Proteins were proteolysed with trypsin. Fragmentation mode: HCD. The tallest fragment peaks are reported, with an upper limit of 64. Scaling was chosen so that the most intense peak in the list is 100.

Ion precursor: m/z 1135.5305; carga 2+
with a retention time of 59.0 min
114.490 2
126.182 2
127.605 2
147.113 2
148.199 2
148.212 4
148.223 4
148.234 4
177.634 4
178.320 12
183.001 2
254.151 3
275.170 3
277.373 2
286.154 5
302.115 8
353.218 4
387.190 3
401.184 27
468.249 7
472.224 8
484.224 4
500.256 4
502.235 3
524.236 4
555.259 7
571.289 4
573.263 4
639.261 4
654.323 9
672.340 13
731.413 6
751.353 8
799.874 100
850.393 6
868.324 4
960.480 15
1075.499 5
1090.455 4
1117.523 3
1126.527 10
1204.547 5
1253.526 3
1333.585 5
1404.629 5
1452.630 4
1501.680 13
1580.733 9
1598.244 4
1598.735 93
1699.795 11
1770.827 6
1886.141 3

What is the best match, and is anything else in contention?
VWDVATPPAEEDGGDASGGLAGAK
Match confidence: 0.99
Next best: none found

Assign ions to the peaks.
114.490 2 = ?
126.182 2 = ?
127.605 2 = ?
147.113 2 = y1
148.199 2 = ?
148.212 4 = ?
148.223 4 = ?
148.234 4 = ?
177.634 4 = ?
178.320 12 = ?
183.001 2 = ?
254.151 3 = ?
275.170 3 = y3
277.373 2 = ?
286.154 5 = b2
302.115 8 = int(WD)
353.218 4 = ?
387.190 3 = int(DVAT)
401.184 27 = b3
468.249 7 = ?
472.224 8 = y12-NH3^2+
484.224 4 = ?
500.256 4 = b4
502.235 3 = ?
524.236 4 = int(PPAEE)
555.259 7 = ?
571.289 4 = b5
573.263 4 = ?
639.261 4 = int(PPAEED)
654.323 9 = b6-H2O
672.340 13 = b6
731.413 6 = y9
751.353 8 = y17^2+
799.874 100 = y18^2+
850.393 6 = y19^2+
868.324 4 = ?
960.480 15 = y12
1075.499 5 = y13
1090.455 4 = ?
1117.523 3 = ?
1126.527 10 = precursor-H2O^2+
1204.547 5 = y14
1253.526 3 = ?
1333.585 5 = y15
1404.629 5 = y16
1452.630 4 = ?
1501.680 13 = y17
1580.733 9 = y18-H2O
1598.244 4 = ?
1598.735 93 = y18
1699.795 11 = y19
1770.827 6 = y20
1886.141 3 = ?

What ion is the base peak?
The peak at m/z 799.874 is y18^2+: the last 18 residues (PPAEEDGGDASGGLAGAK), charge 2+.

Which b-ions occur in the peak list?
b2, b3, b4, b5 and b6.

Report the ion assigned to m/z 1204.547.
m/z 1204.547: y14, the last 14 residues (EDGGDASGGLAGAK), charge 1+.